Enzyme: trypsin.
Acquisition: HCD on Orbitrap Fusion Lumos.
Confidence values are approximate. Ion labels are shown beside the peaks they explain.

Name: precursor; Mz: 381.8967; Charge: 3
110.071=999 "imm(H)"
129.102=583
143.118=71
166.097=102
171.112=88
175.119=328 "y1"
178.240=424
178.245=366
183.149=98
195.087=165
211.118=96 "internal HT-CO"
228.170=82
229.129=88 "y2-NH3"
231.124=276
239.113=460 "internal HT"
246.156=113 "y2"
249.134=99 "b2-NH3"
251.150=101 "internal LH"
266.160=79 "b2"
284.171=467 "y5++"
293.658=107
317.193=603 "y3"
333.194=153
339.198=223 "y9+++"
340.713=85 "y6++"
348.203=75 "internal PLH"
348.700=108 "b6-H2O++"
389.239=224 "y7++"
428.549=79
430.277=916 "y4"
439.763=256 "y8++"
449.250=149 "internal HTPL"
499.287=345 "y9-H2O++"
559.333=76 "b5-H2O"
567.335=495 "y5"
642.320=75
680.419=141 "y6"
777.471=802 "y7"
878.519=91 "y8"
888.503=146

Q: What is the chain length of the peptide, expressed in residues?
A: The peptide has 10 residues.

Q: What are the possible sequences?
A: KHTPLHLAAR
Estimated probability: 99%